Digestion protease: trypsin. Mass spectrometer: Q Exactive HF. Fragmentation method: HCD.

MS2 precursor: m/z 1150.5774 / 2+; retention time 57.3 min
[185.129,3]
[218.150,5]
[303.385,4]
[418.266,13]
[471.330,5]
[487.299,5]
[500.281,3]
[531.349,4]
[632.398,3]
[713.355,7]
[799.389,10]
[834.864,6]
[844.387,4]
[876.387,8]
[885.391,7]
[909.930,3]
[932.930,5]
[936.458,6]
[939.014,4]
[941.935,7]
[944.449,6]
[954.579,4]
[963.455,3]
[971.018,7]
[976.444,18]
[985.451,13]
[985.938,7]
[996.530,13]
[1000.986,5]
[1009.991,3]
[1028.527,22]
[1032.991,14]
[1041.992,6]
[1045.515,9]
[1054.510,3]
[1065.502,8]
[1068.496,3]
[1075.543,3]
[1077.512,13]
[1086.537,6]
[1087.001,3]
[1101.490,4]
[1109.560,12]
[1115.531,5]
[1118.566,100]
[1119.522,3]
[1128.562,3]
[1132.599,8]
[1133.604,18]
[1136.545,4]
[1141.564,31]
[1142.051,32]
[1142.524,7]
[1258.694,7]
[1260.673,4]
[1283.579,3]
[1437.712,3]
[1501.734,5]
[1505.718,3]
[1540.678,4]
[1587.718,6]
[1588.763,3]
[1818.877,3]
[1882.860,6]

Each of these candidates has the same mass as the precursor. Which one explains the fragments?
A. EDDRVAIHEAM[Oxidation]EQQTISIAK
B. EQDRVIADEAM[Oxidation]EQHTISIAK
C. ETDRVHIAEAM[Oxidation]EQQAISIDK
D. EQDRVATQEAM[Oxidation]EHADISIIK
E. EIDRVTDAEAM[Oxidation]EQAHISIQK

Selected: A, EDDRVAIHEAM[Oxidation]EQQTISIAK.

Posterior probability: 90%
Identified fragments: 185.129 = int(AI); 218.150 = y2; 418.266 = y4; 531.349 = y5; 632.398 = y6; 799.389 = b7; 834.864 = b14^2+; 876.387 = b15-H2O^2+; 885.391 = b15^2+; 932.930 = b16-H2O^2+; 936.458 = b8; 939.014 = y17-CH4SO^2+; 941.935 = b16^2+; 971.018 = y17^2+; 976.444 = b17-H2O^2+; 985.451 = b17^2+; 996.530 = y18-CH4SO^2+; 1028.527 = y18^2+; 1032.991 = b18-H2O^2+; 1041.992 = b18^2+; 1065.502 = b9; 1068.496 = b19-H2O^2+; 1077.512 = b19^2+; 1118.566 = precursor-CH4SO^2+; 1119.522 = b10-NH3; 1136.545 = b10; 1141.564 = precursor-H2O^2+; 1142.051 = precursor-NH3^2+; 1283.579 = b11; 1501.734 = y13; 1540.678 = b13; 1882.860 = b16